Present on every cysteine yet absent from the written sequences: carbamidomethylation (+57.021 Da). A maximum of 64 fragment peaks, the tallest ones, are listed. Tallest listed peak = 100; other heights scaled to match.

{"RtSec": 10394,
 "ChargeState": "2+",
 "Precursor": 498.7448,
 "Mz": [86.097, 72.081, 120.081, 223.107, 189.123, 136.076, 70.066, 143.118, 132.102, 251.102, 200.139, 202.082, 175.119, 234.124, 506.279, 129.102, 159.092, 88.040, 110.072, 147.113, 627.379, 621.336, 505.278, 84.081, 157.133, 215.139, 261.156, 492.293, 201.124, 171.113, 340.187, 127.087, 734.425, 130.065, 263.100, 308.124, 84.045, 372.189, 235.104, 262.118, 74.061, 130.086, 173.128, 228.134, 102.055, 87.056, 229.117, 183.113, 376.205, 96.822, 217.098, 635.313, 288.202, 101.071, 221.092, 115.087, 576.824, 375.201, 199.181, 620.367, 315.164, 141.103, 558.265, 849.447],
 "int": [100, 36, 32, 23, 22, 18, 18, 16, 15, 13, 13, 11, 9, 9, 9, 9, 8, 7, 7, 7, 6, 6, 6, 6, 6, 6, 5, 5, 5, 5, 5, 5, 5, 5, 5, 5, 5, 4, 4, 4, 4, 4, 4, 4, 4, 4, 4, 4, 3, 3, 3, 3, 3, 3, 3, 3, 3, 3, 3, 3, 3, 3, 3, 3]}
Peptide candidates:
#1 SNLGWSYGL, probability 0.80
#2 other, probability 0.20
Annotation: {"L/I immonium": 86.10, "N immonium": 87.06, "y1": 132.10, "Y immonium": 136.08, "W immonium": 159.09, "y2-18": 171.11, "y2": 189.12, "b2": 202.08, "int. SYG": 308.12, "b3": 315.16, "b4": 372.19, "b5": 558.27}

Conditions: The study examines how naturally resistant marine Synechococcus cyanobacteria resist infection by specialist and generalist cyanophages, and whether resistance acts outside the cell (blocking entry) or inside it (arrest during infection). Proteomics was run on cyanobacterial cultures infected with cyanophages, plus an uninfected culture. Sample details: organism: Synechococcus; treatment: cyanophage infection. Cleaved with trypsin. Tandem mass spectra were obtained on Q Exactive by means of HCD fragmentation.